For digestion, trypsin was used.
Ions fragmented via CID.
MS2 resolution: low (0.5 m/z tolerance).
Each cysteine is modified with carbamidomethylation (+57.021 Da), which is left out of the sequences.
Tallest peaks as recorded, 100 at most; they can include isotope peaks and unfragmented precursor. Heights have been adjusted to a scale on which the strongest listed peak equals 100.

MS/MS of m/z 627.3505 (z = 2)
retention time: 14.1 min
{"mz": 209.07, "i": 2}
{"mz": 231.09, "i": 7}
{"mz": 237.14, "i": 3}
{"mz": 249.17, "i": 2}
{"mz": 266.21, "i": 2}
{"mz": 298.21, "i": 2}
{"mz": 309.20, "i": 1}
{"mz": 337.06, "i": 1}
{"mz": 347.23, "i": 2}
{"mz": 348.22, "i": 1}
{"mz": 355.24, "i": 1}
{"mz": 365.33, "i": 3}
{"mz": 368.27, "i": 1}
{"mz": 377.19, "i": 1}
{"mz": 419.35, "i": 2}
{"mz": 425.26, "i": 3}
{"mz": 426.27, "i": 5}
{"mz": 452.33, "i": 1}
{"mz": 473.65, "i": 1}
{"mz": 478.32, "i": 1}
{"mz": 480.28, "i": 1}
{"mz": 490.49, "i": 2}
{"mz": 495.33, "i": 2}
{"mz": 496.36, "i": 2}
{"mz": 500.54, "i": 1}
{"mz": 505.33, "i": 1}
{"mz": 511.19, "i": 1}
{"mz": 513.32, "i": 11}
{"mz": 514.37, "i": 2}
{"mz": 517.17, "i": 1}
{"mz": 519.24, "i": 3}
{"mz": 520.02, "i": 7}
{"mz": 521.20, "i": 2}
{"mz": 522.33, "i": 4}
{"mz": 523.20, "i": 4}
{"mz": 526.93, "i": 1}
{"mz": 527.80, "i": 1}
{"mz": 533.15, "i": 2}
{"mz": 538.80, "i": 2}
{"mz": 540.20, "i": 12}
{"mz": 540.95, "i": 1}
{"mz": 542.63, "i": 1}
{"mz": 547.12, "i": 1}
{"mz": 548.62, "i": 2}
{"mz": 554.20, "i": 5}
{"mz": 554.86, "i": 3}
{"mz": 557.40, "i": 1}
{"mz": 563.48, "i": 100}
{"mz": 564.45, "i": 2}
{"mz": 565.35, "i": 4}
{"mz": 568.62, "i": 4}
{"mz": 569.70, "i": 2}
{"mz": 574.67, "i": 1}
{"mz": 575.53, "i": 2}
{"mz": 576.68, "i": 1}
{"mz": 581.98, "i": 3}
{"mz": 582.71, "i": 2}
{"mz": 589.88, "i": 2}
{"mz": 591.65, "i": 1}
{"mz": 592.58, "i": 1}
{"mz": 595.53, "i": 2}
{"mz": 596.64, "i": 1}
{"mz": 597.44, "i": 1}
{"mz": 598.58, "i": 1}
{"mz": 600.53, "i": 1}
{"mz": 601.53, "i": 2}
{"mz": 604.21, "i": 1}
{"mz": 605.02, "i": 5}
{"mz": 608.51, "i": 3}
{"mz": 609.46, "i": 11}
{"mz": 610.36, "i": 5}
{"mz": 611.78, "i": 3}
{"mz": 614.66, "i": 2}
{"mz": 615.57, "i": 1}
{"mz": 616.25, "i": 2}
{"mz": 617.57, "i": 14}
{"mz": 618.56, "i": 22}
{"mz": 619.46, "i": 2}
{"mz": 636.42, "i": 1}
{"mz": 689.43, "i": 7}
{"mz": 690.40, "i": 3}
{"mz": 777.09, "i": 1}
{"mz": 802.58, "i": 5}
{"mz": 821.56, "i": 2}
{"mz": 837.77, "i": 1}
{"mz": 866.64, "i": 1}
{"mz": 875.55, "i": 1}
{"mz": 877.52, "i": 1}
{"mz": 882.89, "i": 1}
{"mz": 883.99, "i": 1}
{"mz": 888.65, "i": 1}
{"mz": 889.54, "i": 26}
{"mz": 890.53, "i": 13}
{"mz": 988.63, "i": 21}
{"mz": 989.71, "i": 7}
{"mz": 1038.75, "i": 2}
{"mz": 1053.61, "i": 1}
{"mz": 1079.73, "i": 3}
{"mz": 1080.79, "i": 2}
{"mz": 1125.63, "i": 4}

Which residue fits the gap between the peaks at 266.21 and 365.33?
The residue matching the gap of 99.12 is valine (V), residue mass 99.07.

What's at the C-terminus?
R, that is, arginine.

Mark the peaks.
689.43 y6 | 802.58 y7 +I | 889.54 y8 +S | 988.63 y9 +V | 1125.63 y10 +H | 563.48 y10++ | 266.21 b2 +KH | 365.33 b3 +V | 565.35 b5 +SI | 1079.73 b10 | 249.17 b2-NH3 | 608.51 a6 | 618.56 parent-H2O++ | 690.40 y6 M+1 | 890.53 y8 M+1 | 989.71 y9 M+1 | 1080.79 b10 M+1

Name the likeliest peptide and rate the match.
KHVSIAQLSDR
Confidence: confident

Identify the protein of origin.
Aspartate aminotransferase (aspB, P53001), residues 214 to 224.

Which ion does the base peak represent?
What appears at m/z 563.48 is y10++, namely the last 10 residues (HVSIAQLSDR), charge 2+.

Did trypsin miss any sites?
The enzyme failed to cut after K1, giving a count of 1.